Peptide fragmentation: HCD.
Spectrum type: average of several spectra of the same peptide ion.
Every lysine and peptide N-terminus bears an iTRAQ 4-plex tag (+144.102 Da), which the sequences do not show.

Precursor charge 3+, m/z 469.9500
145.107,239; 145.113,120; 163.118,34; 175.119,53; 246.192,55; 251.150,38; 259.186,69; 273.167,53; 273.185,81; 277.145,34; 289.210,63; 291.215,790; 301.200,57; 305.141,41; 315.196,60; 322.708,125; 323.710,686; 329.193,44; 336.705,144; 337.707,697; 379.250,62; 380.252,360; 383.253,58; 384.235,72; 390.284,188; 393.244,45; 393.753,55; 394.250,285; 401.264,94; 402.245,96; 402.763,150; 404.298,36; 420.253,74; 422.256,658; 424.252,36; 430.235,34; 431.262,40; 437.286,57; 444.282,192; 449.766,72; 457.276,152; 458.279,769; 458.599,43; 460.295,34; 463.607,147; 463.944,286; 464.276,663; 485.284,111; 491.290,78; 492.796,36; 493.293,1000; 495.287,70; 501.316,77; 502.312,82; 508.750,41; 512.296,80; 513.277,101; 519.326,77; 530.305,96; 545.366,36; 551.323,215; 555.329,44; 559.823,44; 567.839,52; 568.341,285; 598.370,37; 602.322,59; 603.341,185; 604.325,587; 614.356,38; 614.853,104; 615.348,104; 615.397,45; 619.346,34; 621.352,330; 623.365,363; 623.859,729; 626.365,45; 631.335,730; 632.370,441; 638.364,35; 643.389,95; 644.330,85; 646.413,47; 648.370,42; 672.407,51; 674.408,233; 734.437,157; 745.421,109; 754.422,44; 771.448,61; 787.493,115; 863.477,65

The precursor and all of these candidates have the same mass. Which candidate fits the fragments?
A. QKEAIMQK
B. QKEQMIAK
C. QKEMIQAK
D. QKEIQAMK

D
Tally of matched b and y ions: 11 for A, 9 for B, 9 for C and 15 for D.

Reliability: 0.99
Explained peaks:
m/z 145.107: intact tag
m/z 273.167: b1
m/z 273.185: b2 2+
m/z 291.215: y1
m/z 329.193: b3-NH3 2+
m/z 337.707: b3 2+
m/z 384.235: internal-KE-H2O
m/z 394.250: b4 2+
m/z 402.245: internal-KE
m/z 422.256: y2
m/z 449.766: b5-NH3 2+
m/z 458.279: b5 2+
m/z 463.944: precursor-H2O 3+
m/z 464.276: precursor-NH3 3+
m/z 485.284: b6-NH3 2+
m/z 493.293: y3
m/z 545.366: b2
m/z 559.823: y7-NH3 2+
m/z 568.341: y7 2+
m/z 603.341: y4-H2O
m/z 604.325: y4-NH3
m/z 621.352: y4
m/z 643.389: internal-KEIQ
m/z 646.413: a3
m/z 674.408: b3
m/z 734.437: y5
m/z 787.493: b4
m/z 863.477: y6